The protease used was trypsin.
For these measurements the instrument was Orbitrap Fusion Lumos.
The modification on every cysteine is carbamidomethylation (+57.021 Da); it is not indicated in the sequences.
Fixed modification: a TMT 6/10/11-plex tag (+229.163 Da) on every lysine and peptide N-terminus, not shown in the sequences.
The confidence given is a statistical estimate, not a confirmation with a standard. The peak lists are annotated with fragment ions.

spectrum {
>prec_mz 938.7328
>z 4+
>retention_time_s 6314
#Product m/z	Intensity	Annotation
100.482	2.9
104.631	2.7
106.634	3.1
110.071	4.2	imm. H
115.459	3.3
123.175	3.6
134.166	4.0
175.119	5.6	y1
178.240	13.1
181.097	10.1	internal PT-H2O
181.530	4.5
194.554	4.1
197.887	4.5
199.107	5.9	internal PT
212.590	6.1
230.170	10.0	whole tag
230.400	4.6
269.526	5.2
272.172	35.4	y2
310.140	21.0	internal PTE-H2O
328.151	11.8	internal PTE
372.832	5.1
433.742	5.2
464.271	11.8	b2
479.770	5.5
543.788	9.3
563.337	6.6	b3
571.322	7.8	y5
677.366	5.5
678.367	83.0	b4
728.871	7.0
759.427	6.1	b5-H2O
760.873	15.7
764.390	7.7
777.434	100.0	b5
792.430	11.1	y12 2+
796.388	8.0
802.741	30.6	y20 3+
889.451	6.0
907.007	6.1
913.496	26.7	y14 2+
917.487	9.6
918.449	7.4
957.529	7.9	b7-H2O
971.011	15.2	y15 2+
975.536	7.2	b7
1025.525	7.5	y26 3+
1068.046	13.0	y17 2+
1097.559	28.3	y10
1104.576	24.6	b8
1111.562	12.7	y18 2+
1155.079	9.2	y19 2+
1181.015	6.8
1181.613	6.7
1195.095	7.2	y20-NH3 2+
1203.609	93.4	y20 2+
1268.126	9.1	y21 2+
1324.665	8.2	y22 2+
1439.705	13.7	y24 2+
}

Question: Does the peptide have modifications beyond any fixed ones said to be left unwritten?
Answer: Nope.

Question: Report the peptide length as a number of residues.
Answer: The peptide is 30 residues long.

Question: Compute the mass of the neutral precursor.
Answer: The value is 3750.902 Da, the product of (m/z − 1.00728) and 4.

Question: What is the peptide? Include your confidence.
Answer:
  YAVDVPTELEPSSGHDLEKEPATQEVAEPR	99%

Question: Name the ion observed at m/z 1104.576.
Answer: m/z 1104.576 is b8: the first 8 residues (YAVDVPTE), charge 1+.